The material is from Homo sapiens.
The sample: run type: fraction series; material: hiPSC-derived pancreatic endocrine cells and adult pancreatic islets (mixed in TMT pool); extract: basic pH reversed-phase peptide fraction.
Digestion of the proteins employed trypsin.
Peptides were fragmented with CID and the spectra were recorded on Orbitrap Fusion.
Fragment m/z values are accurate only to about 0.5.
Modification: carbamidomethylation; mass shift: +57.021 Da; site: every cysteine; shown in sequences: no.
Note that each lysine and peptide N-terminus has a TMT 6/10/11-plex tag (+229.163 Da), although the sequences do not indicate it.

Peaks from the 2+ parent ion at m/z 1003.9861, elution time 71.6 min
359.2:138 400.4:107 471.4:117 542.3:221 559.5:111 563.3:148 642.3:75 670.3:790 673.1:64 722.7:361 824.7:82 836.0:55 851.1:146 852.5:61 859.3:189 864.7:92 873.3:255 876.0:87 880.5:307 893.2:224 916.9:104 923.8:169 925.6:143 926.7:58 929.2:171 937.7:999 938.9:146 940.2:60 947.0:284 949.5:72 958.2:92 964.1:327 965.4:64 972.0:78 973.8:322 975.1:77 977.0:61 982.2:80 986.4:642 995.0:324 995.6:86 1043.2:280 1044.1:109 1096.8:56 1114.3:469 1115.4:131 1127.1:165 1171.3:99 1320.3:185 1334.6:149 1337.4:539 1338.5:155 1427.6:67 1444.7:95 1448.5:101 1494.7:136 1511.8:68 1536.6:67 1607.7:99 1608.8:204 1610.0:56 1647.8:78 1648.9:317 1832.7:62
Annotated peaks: {"b15++": 937.7, "b5": 670.3, "y11": 1337.4, "b9": 1114.3, "y8": 964.1, "p-H2O++": 995.0, "b7": 880.5, "b14++": 873.3, "y7": 893.2, "b4": 542.3, "b13": 1608.8, "y11-NH3": 1320.3, "y9": 1127.1, "y11 iso1": 1338.5, "b11": 1334.6, "b12": 1494.7, "b9 iso1": 1115.4, "b3": 471.4, "b2": 400.4, "y12-NH3": 1448.5, "y14": 1607.7, "b10": 1171.3, "a5": 642.3, "y13": 1536.6, "y5": 673.1, "a7": 852.5, "b13 iso1": 1610.0, "b9-H2O": 1096.8, "y6": 836.0}
Peptide: GIAAQPLYAGYCNHEN (prob. 0.99)
PTMs: only the fixed ones; Chemical formula: C85[13C]4H132N23[15N]O27S; Precursor error: +2.9 ppm; Bonds covered: 13 of 15; Source protein: Beta-hexosaminidase subunit beta (HEXB, P07686); Position in protein: 540-555; Measured neutral mass: 2005.958 Da; Order not shown by the fragments: G1-I2, P6-L7